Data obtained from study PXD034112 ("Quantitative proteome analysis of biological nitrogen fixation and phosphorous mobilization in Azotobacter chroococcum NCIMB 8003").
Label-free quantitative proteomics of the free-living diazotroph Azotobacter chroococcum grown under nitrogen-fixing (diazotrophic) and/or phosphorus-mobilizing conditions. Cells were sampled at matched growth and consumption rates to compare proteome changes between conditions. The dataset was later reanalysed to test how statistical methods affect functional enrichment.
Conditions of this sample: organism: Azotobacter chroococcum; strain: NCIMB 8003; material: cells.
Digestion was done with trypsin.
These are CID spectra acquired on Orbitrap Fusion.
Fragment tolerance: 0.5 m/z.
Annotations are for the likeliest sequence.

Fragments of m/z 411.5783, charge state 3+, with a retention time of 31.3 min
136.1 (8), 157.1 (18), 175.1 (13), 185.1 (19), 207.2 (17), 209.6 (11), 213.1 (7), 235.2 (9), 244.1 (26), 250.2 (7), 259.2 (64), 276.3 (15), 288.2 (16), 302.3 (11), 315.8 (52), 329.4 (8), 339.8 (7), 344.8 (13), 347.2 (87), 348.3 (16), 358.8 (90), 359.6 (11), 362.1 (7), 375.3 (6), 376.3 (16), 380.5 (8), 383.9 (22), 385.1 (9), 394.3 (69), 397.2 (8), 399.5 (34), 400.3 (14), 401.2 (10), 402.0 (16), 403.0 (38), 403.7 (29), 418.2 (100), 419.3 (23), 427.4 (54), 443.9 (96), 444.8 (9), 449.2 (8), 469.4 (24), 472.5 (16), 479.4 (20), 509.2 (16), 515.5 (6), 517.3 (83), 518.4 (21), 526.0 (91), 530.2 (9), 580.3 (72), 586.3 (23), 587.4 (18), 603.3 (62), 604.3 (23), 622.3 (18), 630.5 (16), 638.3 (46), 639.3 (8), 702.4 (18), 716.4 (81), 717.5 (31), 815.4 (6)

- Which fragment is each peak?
  175.1 = y1, 347.2 = y3, 418.2 = y4, 517.3 = y5, 259.2 = y5^2+, 630.5 = y6, 315.8 = y6^2+, 603.3 = b5, 302.3 = b5^2+, 716.4 = b6, 358.8 = b6^2+, 815.4 = b7, 443.9 = b8^2+, 157.1 = y1-H2O, 250.2 = y5-H2O^2+, 276.3 = y2 or b2, 479.4 = y9^2+ or b9^2+, 419.3 = y4 M+1, 518.4 = y5 M+1, 604.3 = b5 M+1, 717.5 = b6 M+1

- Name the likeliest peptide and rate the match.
  M[Oxidation]KEVVIVAATR [99%]